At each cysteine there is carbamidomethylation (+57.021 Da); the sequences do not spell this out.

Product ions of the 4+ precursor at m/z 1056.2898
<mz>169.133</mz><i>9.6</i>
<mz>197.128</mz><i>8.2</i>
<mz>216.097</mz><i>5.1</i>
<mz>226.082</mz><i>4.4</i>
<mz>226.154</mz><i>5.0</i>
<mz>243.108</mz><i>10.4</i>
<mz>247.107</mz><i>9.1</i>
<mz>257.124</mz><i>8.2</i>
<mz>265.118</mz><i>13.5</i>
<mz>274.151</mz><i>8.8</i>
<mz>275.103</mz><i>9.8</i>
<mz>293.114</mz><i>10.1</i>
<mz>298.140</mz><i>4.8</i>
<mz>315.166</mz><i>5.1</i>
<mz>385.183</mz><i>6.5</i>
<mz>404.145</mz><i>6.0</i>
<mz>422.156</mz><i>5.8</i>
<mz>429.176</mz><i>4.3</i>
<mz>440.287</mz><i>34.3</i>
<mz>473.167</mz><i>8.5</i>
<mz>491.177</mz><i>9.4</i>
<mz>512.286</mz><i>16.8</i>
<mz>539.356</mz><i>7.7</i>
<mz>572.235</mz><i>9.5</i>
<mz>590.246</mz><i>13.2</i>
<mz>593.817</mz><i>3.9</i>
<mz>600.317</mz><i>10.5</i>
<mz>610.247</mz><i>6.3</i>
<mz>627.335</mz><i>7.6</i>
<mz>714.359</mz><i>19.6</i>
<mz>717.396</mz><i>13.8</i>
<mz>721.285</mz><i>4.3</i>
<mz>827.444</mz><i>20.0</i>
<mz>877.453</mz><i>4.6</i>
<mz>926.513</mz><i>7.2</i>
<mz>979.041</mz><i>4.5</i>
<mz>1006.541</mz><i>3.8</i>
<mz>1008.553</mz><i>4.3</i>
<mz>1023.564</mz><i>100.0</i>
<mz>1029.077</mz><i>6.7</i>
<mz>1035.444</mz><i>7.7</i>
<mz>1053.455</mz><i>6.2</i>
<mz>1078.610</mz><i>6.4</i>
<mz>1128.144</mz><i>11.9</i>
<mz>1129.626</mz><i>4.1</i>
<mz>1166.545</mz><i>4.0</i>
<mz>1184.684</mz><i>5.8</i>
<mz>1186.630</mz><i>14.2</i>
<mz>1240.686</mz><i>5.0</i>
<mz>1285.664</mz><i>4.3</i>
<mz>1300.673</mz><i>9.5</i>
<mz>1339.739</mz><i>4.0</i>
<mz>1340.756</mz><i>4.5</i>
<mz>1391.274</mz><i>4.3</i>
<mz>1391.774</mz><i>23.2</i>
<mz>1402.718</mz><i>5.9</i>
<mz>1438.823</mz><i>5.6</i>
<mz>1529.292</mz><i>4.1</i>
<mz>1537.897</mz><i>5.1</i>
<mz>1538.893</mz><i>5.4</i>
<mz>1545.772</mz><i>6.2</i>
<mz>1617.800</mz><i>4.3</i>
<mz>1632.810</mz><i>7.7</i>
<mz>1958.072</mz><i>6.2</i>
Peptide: EYESVMSNLIFVAVAGRSNGLGPVVSGSTNYPVINCPPVK (good)
Molecular formula: C187H297N49O58S2
Monoisotopic mass: 4221.1239 Da
Precursor error: +1.5 ppm
Matched intensity: 60%
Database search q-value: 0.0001
Protein: Bifunctional phosphoribosylaminoimidazole carboxylase/phosphoribosylaminoimidazole succinocarboxamide synthetase (Paics, Q9I7S8)
Protein's organism: Drosophila melanogaster
Stretches of unproven order: E1-Y2, S4-L9, F11-V25, G27-T29, P37-K40
Peak labels: 169.133 (internal-PV-28), 197.128 (internal-PV), 216.097 (internal-TN), 265.118 (a2), 275.103 (b2-18), 293.114 (b2), 315.166 (internal-SNL), 404.145 (b3-18), 422.156 (b3), 440.287 (y4), 491.177 (b4-18), 512.286 (y9(2+)), 590.246 (b5-18), 593.817 (y10(2+)), 600.317 (y5), 714.359 (y6), 721.285 (b6-18), 827.444 (y7), 926.513 (y8), 1006.541 (y9-17), 1023.564 (y9), 1035.444 (b9-18), 1053.455 (b9), 1166.545 (b10), 1186.630 (y10), 1300.673 (y11), 1545.772 (y14), 1632.810 (y15)

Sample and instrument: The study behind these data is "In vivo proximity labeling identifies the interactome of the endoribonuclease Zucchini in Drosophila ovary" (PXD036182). The sample was prepared from Drosophila melanogaster. Conditions of this sample: material: ovary; genotype: transgenic Zucchini-TurboID; treatment: bait: Zucchini-TurboID; extract: streptavidin-enriched biotinylated peptides. Proteins were proteolysed with trypsin. Spectra were recorded on Orbitrap Eclipse using HCD fragmentation.